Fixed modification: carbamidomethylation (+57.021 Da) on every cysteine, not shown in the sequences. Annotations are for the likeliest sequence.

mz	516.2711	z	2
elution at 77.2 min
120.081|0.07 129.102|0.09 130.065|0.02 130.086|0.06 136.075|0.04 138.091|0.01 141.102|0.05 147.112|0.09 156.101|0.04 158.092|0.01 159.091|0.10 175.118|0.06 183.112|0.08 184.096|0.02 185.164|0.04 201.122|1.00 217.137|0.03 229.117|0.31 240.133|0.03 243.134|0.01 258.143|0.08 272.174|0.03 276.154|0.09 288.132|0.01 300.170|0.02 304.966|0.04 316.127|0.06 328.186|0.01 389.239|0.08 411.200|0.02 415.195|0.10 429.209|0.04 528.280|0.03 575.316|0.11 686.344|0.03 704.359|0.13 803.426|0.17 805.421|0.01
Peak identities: 147.112 = y1; 276.154 = y2; 389.239 = y3; 575.316 = y4; 704.359 = y5; 803.426 = y6; 229.117 = b2; 328.186 = b3; 129.102 = y1-H2O; 130.086 = y1-NH3; 258.143 = y2-H2O; 686.344 = y5-H2O; 201.122 = a2; 243.134 = internal-LE; 272.174 = internal-WL-CO; 288.132 = internal-EW-CO; 300.170 = internal-WL; 316.127 = internal-EW; 411.200 = internal-EWL-H2O; 415.195 = internal-VEW; 429.209 = internal-EWL; 528.280 = internal-LVEW; 159.091 = immonium W
Hits:
1) DLVEWLEK | very high, 99%
Chemical formula: C48H74N10O15
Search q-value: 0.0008
Taxon: Mus musculus
Neutral mass: 1030.528 Da
Order taken from the database: D1-L2

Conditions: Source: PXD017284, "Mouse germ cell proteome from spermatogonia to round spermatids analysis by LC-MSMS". The specimen is from Mus musculus. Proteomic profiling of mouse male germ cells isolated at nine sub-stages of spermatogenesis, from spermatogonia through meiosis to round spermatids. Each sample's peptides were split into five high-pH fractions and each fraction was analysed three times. Sample details: material: male germ cells; fraction: fraction 1. The enzyme used for digestion was trypsin. Instrument: Q Exactive HF, HCD.